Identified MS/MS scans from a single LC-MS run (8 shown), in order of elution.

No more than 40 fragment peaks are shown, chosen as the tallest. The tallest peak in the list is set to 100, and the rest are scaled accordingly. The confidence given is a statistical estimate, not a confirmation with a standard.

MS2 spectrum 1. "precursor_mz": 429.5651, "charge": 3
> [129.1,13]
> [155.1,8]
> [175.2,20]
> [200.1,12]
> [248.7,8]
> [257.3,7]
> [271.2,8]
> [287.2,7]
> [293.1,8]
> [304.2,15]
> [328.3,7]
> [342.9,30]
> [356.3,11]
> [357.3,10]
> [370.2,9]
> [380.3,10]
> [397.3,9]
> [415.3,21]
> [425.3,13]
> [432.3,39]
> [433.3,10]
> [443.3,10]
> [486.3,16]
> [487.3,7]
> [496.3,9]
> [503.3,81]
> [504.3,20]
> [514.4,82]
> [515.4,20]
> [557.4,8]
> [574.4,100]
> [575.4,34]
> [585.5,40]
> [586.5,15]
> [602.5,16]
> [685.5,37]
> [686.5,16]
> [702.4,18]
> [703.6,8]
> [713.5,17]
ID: KGAVSAAQAAQER
Confidence in the match: 99%
Elemental formula: C52H91N19O19; Precursor mass error: -0.3 ppm; Observed mass: 1285.673 Da
Labelled peaks: 175.2: y1, 304.2: y2, 432.3: y3, 503.3: y4, 574.4: y5, 702.4: y6, 257.3: b3, 129.1: b3²⁺, 356.3: b4, 443.3: b5, 514.4: b6, 585.5: b7, 293.1: b7²⁺, 713.5: b8, 287.2: y2-NH3, 486.3: y4-NH3, 342.9: y6-H2O²⁺, 425.3: b5-H2O, 496.3: b6-H2O, 248.7: b6-H2O²⁺, 328.3: a4, 415.3: a5 or y3-NH3, 433.3: y3 isotope, 504.3: y4 isotope, 515.4: b6 isotope, 575.4: y5 isotope, 586.5: b7 isotope, 703.6: y6 isotope

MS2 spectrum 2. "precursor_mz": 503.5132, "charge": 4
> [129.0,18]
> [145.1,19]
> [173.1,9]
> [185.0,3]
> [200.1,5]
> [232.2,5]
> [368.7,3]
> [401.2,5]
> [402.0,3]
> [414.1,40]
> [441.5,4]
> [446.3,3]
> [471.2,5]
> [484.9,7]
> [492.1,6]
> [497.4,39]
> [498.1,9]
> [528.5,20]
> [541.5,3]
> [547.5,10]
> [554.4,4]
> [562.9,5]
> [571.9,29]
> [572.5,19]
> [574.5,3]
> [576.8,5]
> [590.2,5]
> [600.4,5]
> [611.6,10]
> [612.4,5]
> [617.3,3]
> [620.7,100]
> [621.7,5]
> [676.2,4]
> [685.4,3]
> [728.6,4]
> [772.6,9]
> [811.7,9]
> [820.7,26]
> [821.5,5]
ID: TAAKPSSEPSSQNLARPNR
Confidence in the match: 99%
Elemental formula: C82H139N29O30; Precursor mass error: -0.3 ppm; Observed mass: 2010.024 Da
Labelled peaks: 484.9: y8²⁺, 528.5: y9²⁺, 571.9: y10²⁺, 620.7: y11²⁺, 414.1: y11³⁺, 728.6: y13²⁺, 820.7: y15²⁺, 547.5: y15³⁺, 173.1: b2, 611.6: y11-H2O²⁺, 145.1: a2 or y2²⁺

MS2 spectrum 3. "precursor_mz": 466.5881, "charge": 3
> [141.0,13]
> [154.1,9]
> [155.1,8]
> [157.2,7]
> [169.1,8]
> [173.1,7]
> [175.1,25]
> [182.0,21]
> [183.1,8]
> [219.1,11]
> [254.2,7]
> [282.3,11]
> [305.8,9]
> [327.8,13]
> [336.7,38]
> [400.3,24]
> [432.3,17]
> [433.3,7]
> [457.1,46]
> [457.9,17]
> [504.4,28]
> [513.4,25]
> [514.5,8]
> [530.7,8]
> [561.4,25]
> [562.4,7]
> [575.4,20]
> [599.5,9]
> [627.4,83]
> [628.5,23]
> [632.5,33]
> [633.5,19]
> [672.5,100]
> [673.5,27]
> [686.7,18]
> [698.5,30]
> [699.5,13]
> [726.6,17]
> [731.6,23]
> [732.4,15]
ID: RENLNVPATVER
Confidence in the match: 99%
Elemental formula: C58H100N20O20; Precursor mass error: +0.1 ppm; Observed mass: 1396.742 Da
Labelled peaks: 504.4: y4, 575.4: y5, 672.5: y6, 336.7: y6²⁺, 400.3: b3, 513.4: b4, 627.4: b5, 726.6: b6, 157.2: y1-H2O, 514.5: b4 isotope, 628.5: b5 isotope, 673.5: y6 isotope

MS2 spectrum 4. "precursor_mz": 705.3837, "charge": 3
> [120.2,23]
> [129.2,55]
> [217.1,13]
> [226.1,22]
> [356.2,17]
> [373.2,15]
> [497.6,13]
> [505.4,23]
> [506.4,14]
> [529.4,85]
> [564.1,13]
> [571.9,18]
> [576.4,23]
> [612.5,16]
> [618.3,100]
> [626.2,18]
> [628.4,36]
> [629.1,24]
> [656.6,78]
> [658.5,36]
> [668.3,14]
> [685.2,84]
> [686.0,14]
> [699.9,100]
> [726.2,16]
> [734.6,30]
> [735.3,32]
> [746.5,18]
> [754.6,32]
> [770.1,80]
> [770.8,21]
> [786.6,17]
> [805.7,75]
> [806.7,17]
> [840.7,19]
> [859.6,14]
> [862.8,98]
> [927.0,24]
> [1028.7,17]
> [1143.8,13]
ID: FDKNAAVLINNQKEPVGTR
Confidence in the match: 99%
Elemental formula: C92H152N28O29; Precursor mass error: +0.6 ppm; Observed mass: 2113.129 Da
Labelled peaks: 529.4: y5, 658.5: y6, 786.6: y7, 1028.7: y9, 571.9: y10²⁺, 628.4: y11²⁺, 685.2: y12²⁺, 734.6: y13²⁺, 770.1: y14²⁺, 805.7: y15²⁺, 862.8: y16²⁺, 927.0: y17²⁺, 618.3: y17³⁺, 505.4: b4, 576.4: b5, 746.5: b7, 859.6: b8, 373.2: b3-H2O, 656.6: y18³⁺ or b12-NH3²⁺, 120.2: immonium F

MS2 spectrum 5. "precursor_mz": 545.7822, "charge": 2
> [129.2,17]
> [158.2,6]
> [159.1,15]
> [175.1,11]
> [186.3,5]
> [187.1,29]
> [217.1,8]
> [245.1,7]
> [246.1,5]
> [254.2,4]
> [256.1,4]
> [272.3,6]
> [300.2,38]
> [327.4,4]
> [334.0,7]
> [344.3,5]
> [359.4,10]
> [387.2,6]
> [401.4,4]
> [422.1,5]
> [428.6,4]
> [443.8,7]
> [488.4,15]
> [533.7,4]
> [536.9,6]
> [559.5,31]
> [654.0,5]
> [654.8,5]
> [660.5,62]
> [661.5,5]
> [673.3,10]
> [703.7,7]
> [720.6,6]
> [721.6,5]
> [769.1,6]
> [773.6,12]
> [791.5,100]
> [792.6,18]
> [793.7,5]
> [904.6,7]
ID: DAIMTAELAR
Confidence in the match: 99%
Elemental formula: C45H79N13O16S; Precursor mass error: +0.9 ppm; Observed mass: 1089.550 Da
Labelled peaks: 175.1: y1, 359.4: y3, 488.4: y4, 559.5: y5, 660.5: y6, 791.5: y7, 904.6: y8, 187.1: b2, 300.2: b3, 158.2: y1-NH3, 159.1: a2, 272.3: a3, 536.9: parent-H2O²⁺, 661.5: y6 isotope, 792.6: y7 isotope

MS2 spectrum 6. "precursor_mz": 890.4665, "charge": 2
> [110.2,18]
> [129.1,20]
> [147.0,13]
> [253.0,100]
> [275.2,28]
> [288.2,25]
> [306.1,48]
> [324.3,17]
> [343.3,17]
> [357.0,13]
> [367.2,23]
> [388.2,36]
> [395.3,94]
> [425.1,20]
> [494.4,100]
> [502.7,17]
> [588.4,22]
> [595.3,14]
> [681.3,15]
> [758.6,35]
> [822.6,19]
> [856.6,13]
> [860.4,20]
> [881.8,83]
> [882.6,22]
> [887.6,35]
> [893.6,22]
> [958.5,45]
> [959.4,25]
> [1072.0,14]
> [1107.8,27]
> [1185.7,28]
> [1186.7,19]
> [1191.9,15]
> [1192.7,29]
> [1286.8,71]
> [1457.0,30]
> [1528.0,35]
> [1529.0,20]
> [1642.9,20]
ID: HDAAVTNLAEGLAELGAK
Confidence in the match: 99%
Elemental formula: C76H126N22O27; Precursor mass error: +1.2 ppm; Observed mass: 1778.918 Da
Labelled peaks: 147.0: y1, 275.2: y3, 388.2: y4, 588.4: y6, 758.6: y8, 887.6: y9, 958.5: y10, 1185.7: y12, 1286.8: y13, 1457.0: y15, 1528.0: y16, 1642.9: y17, 253.0: b2, 324.3: b3, 395.3: b4, 494.4: b5, 595.3: b6, 822.6: b8, 893.6: b9, 1192.7: b12, 306.1: b3-H2O, 367.2: a4, 681.3: a7, 881.8: parent-H2O²⁺, 959.4: y10 isotope, 1186.7: y12 isotope, 1529.0: y16 isotope

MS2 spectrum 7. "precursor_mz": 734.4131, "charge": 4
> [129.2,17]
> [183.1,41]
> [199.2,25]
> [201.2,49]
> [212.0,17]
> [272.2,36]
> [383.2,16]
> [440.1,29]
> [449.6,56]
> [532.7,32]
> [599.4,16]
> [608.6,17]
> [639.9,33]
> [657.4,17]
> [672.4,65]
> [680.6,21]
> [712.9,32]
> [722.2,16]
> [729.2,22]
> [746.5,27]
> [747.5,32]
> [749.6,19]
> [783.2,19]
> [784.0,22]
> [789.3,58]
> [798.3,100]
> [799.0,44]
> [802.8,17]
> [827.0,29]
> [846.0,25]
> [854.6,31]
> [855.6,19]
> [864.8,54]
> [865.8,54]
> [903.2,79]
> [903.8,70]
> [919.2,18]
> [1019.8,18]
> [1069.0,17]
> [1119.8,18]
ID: EVDGGLQTVSLKLPAIVTTDLRLNEPR
Confidence in the match: 90%
Elemental formula: C128H220N36O42; Precursor mass error: +1.6 ppm; Observed mass: 2933.623 Da
Labelled peaks: 272.2: y2, 449.6: y7²⁺, 657.4: y11²⁺, 749.6: y13²⁺, 798.3: y14²⁺, 532.7: y14³⁺, 854.6: y15²⁺, 864.8: y24³⁺, 1019.8: b20²⁺, 440.1: b5-H2O, 201.2: a2, 383.2: b4-H2O or y3-H2O, 802.8: b16-H2O²⁺ or b16-NH3²⁺

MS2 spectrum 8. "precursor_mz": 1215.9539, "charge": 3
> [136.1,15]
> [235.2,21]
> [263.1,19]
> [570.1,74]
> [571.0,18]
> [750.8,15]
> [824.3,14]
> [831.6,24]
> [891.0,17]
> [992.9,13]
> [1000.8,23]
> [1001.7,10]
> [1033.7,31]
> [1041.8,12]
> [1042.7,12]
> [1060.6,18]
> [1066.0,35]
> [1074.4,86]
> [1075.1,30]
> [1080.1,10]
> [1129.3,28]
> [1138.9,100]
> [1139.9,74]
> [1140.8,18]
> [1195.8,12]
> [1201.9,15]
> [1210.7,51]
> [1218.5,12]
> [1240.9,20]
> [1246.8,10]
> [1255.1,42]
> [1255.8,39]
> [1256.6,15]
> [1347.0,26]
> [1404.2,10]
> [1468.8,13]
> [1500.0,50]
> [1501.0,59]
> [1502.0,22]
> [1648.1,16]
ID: VYFDWEDQKKQNPTGYFPYTPPLPLLYGLR
Confidence in the match: 90%
Elemental formula: C176H249N39O46; Precursor mass error: +1.5 ppm; Observed mass: 3644.840 Da
Labelled peaks: 831.6: y7, 1041.8: y9, 1138.9: y10, 570.1: y10²⁺, 1500.0: y13, 750.8: y13²⁺, 824.3: y14²⁺, 1218.5: y21²⁺, 1404.2: y24²⁺, 263.1: b2, 1000.8: b16²⁺, 1074.4: b17²⁺, 1255.1: b20²⁺, 235.2: a2, 136.1: immonium Y, 1139.9: y10 isotope

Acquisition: Species sampled: Methylorubrum extorquens PA1. The sample: strain: PA1; material: bacterial cells. The enzyme used for digestion was trypsin. The mass spectrometer used was Orbitrap Fusion, with HCD as the fragmentation method. MS2 resolution: low (0.5 m/z tolerance).